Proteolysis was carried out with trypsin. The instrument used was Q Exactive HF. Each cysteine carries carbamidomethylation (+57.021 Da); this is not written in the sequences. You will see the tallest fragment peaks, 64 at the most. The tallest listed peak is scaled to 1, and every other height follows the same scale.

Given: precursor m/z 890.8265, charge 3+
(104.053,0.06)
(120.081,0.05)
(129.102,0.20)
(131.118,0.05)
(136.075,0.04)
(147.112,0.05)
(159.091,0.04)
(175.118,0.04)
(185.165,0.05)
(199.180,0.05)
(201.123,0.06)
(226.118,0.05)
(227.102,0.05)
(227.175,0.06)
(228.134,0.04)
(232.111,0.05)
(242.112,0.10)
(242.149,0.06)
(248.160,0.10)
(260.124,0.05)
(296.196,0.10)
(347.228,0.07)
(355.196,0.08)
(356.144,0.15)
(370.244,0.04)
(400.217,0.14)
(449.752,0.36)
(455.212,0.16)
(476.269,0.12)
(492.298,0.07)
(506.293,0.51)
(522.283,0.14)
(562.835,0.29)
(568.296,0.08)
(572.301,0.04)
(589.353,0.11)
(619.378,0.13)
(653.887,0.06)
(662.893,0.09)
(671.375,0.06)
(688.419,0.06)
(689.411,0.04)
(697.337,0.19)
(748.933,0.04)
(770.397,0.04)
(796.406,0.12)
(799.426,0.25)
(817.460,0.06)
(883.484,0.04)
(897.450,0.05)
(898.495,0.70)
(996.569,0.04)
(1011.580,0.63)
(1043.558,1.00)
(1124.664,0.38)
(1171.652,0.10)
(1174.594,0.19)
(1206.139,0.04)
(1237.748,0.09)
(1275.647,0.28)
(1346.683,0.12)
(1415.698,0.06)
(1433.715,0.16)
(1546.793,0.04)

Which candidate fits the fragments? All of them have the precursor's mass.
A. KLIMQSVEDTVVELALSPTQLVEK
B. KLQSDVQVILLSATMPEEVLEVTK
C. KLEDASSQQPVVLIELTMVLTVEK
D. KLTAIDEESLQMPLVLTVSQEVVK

Answer: B

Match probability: 99%
What each peak is: y(1) at 147.112; y(2) at 248.160; y(3) at 347.228; y(4) at 476.269; y(5) at 589.353; y(6) at 688.419; y(7) at 817.460; y(9) at 1043.558; y(9)²⁺ at 522.283; y(10) at 1174.594; y(11) at 1275.647; y(12) at 1346.683; y(13) at 1433.715; y(14) at 1546.793; b(3) at 370.244; b(5) at 572.301; b(6) at 671.375; b(7) at 799.426; b(7)²⁺ at 400.217; b(8) at 898.495; b(8)²⁺ at 449.752; b(9) at 1011.580; b(9)²⁺ at 506.293; b(10) at 1124.664; b(10)²⁺ at 562.835; b(11) at 1237.748; b(11)²⁺ at 619.378; b(12)²⁺ at 662.893; b(14)²⁺ at 748.933; y(1)-H2O at 129.102; y(13)-H2O at 1415.698; y(22)-H2O²⁺ at 1206.139; b(12)-H2O²⁺ at 653.887; b(13)-H2O²⁺ at 689.411; int(IL-CO) at 199.180; int(LS) at 201.123; int(PE) at 227.102; int(IL) at 227.175; int(VQ) at 228.134; int(SAT-H2O) at 242.112; int(LQ) at 242.149; int(SAT) at 260.124; int(PEE) at 356.144; int(PEEV) at 455.212; int(PEEVL) at 568.296; int(PEEVLE) at 697.337; immonium M at 104.053